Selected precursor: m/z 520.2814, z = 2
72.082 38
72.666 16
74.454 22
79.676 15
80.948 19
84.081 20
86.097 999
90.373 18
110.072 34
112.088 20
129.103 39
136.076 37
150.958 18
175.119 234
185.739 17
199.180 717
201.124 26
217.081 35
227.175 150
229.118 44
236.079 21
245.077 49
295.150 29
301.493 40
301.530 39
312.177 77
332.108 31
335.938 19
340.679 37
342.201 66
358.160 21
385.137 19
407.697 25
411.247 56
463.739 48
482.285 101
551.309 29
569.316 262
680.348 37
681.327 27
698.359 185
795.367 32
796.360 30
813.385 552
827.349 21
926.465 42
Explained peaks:
mz,ion
175.119,y1
312.177,y2
411.247,y3
482.285,y4
569.316,y5
698.359,y6
813.385,y7
926.465,y8
463.739,y8(2+)
227.175,b2
342.201,b3
295.150,y2-NH3
551.309,y5-H2O
680.348,y6-H2O
681.327,y6-NH3
340.679,y6-H2O(2+)
795.367,y7-H2O
796.360,y7-NH3
199.180,a2
201.124,int(LD-CO)
217.081,int(ES)
229.118,int(LD)
245.077,int(DE)
332.108,int(DES)
358.160,int(LDE)
72.082,imm(V)
86.097,imm(L/I)
110.072,imm(H)
112.088,imm(R-NH3)
Proposed peptide: LLDESAVHR (99%)
Modifications: none; Elemental formula: C44H74N14O15; Monoisotopic mass: 1038.5458 Da; Bond coverage: 8 of 8; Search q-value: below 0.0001; Order taken from the database: none

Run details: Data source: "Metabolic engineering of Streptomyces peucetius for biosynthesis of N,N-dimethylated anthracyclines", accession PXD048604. Biological source: Streptomyces peucetius subsp. caesius. The protease here was trypsin. Tandem mass spectra were obtained on Q Exactive HF by means of HCD fragmentation.